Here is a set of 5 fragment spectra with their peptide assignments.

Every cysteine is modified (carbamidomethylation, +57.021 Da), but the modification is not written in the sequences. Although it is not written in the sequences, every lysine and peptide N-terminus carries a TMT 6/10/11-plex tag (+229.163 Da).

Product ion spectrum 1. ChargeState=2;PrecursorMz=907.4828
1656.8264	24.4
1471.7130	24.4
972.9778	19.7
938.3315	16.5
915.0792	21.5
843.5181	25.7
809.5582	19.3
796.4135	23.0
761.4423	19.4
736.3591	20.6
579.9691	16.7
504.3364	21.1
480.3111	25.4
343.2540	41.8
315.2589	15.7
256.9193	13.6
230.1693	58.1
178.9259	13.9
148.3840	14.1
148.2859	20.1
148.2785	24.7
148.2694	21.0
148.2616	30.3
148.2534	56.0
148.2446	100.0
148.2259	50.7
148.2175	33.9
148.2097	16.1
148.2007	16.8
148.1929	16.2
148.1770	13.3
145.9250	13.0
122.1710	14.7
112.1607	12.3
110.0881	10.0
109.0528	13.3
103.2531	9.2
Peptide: LHGSGDQEAWQK (probable)
Molecular formula: C74[13C]8H126N20[15N]2O24
Monoisotopic mass: 1812.9524 Da
Species: Felis catus
Assignments: y2 at 504.34, y4 at 761.44, y11 at 1471.71, y11 2+ at 736.36, b1 at 343.25, b2 at 480.31, b6 at 796.41, a1 at 315.26, intact tag at 230.17

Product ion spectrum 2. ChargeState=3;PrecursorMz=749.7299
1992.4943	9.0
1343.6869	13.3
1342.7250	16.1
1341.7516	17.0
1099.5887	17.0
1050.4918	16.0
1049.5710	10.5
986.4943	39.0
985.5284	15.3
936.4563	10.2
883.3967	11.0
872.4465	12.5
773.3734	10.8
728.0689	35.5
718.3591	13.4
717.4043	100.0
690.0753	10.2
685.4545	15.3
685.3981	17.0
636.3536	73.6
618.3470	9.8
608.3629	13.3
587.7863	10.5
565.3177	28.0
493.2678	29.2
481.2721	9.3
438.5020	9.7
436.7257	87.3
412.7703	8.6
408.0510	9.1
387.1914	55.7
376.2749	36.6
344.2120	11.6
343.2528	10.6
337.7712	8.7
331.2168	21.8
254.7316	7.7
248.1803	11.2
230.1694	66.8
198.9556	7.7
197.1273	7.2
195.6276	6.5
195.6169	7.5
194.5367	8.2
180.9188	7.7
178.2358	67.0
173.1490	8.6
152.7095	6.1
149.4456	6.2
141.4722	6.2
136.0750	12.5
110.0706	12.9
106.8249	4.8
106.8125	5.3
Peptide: NHYEVLVLGGGSGGITM[+15.9949]AAR (probable)
Molecular formula: C94[13C]4H160N27[15N]O30S
Monoisotopic mass: 2246.1680 Da
Species: Felis catus
Assignments: y10 at 936.46, y12 at 1050.49, b1 at 344.21, b2 at 481.27, b4 at 773.37, b4 2+ at 387.19, b5 at 872.45, b5 2+ at 436.73, b6 at 985.53, b6 2+ at 493.27, y7-NH3 at 718.36, y12-CH4SO at 986.49, y13-CH4SO at 1099.59, imm H at 110.07, imm Y at 136.08, intact tag at 230.17

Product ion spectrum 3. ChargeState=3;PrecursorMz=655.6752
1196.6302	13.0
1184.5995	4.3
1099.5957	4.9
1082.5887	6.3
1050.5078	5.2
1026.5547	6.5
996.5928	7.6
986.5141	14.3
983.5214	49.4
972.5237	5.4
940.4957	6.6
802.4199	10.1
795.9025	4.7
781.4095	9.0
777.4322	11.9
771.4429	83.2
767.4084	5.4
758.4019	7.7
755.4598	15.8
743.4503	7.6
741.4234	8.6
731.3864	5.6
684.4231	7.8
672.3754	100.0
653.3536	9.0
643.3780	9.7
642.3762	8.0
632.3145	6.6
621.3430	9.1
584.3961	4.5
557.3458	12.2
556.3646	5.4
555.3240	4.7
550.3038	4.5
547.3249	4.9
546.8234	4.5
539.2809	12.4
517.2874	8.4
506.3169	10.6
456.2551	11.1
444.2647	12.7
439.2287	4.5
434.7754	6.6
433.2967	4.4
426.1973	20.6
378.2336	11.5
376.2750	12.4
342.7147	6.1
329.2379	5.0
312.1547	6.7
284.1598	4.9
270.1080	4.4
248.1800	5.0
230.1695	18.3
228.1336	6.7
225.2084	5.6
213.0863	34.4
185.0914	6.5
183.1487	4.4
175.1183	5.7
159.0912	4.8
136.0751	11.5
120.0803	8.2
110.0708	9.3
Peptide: YIM[+15.9949]QPDGLAVDWVGR (probable)
Molecular formula: C86[13C]4H138N21[15N]O25S
Monoisotopic mass: 1964.0029 Da
Species: Felis catus
Assignments: y1 at 175.12, y4 at 517.29, y5 at 632.31, y6 at 731.39, y7 at 802.42, y9 at 972.52, y11 at 1184.60, b2 at 506.32, b3 at 653.35, b4 at 781.41, b7 at 1050.51, b7-CH4SO at 986.51, b8-CH4SO at 1099.60, imm Y at 136.08, imm W at 159.09, intact tag at 230.17

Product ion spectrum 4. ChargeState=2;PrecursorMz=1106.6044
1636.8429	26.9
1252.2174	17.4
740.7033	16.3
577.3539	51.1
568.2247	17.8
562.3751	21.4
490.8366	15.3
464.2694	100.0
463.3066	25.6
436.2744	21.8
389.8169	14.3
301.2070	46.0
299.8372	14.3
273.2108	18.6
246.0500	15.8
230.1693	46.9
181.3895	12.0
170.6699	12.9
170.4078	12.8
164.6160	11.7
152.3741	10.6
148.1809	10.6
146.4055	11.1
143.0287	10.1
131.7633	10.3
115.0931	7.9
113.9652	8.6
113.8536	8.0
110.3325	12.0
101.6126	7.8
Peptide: AYIPNFESGTNNLVSK (probable)
Molecular formula: C94[13C]8H160N22[15N]2O30
Monoisotopic mass: 2211.1941 Da
Species: Felis catus
Assignments: y2 at 463.31, y3 at 562.38, b1 at 301.21, b2 at 464.27, b3 at 577.35, a1 at 273.21, a2 at 436.27, intact tag at 230.17

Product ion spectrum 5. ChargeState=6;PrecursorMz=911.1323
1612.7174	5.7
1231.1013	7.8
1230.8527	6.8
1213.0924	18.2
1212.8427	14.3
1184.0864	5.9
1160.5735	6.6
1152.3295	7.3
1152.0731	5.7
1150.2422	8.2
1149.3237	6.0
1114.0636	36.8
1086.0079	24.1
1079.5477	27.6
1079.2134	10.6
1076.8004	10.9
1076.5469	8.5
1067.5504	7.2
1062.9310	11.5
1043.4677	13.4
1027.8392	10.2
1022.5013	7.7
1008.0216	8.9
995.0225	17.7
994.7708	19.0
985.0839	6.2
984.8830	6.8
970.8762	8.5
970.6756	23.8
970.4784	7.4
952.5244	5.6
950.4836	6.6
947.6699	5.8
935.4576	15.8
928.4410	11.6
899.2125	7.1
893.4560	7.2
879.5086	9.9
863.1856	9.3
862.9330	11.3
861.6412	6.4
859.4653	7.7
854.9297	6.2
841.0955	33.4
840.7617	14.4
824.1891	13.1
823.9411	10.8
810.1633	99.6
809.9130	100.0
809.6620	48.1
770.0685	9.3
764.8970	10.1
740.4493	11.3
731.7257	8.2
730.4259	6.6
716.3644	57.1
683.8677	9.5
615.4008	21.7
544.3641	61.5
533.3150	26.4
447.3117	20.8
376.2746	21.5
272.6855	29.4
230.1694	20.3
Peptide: EIEDPDDQKPEDWDERPKIPDPDAVKPDDWDEDAPAK (probable)
Molecular formula: C227[13C]20H375N52[15N]5O81
Monoisotopic mass: 5460.7500 Da
Species: Felis catus
Assignments: y1 at 376.27, y2 at 447.31, y3 at 544.36, y3 2+ at 272.69, y4 at 615.40, y5 at 730.43, y6 at 859.47, y8 at 1160.57, y14 2+ at 1008.02, y16 2+ at 1114.06, b4 at 716.36, b6 at 928.44, b7 at 1043.47, b9 2+ at 764.90, b12 2+ at 935.46, b14 2+ at 1086.01, b21 3+ at 1079.21, internal ERPK at 740.45, intact tag at 230.17, b21 3+ M+1 at 1079.55

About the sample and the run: The sample is from Felis catus. For digestion, trypsin was used. Tandem mass spectra were obtained on Orbitrap Fusion Lumos.